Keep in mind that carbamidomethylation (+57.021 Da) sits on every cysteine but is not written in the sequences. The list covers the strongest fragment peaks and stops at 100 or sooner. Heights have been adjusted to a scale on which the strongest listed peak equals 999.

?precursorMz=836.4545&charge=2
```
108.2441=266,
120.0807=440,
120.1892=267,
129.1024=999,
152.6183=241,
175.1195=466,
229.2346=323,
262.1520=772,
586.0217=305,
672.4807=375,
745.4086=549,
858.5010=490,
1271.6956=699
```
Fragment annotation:
y1: 175.1195
y2: 262.1520
y6: 745.4086
y7: 858.5010
y11: 1271.6956
First choice: KGNTGENLLQLLESR
Confidence: probable
Molecular formula: C70H122N22O25
Theoretical neutral mass: 1670.8951 Da
Backbone bonds with an ion: 5 of 14
Source protein: Small ribosomal subunit protein uS4 (rpsD, Q0K644)
Protein positions: 84-98
Organism: Cupriavidus necator
Measured neutral mass: 1670.894 Da

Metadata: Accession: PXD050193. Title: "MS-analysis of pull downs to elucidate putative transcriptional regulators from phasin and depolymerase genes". The material is from Cupriavidus necator H16. Recorded for this sample: strain: Re2058/pCB113 (derived from H16); material: promoter pull-down eluate from crude protein extract; medium: mineral salts medium with canola oil and urea; treatment: promoter DNA pull-down. enzyme=trypsin. Data were collected on Q Exactive HF. Multiply charged fragments may be listed at their singly charged m/z, since the data were charge-deconvoluted.